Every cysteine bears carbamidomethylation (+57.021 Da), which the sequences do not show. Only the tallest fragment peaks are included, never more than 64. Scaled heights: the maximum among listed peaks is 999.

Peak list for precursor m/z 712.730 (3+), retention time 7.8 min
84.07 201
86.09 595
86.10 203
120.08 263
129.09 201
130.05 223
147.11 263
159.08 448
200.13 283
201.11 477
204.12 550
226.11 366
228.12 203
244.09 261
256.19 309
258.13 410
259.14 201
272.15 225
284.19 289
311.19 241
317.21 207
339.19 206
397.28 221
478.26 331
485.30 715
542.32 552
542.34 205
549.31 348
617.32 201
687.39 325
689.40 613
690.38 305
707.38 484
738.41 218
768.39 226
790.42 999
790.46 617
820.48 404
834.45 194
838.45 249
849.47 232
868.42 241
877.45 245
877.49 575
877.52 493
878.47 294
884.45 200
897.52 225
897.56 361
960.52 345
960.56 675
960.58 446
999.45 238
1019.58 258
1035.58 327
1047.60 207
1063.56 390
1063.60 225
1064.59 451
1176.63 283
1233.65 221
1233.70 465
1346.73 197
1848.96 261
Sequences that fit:
- NLIHATGLGWLGITFGPAIGK (secure)
Mods: none
Chemical formula: C101H158N26O25
Monoisotopic mass: 2135.1891 Da
Share of listed intensity explained: 31%
Bond coverage: 12 of 20
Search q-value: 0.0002
Neutral mass: 2135.168 Da
Fragment assignments:
m/z 120.08: F immonium
m/z 200.13: a2
m/z 317.21: y3
m/z 485.30: y5
m/z 542.32: y6
m/z 549.31: b5
m/z 689.40: y7
m/z 707.38: b7
m/z 790.46: y8
m/z 820.48: b8
m/z 877.49: b9
m/z 960.56: y10
m/z 1063.56: b10
m/z 1176.63: b11
m/z 1233.65: b12
m/z 1346.73: b13

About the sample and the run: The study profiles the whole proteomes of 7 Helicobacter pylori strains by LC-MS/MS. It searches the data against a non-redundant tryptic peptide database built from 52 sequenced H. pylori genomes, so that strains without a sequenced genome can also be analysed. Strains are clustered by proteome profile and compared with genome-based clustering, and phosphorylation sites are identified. Sample details: organism: Helicobacter pylori. Protein digestion was performed with trypsin.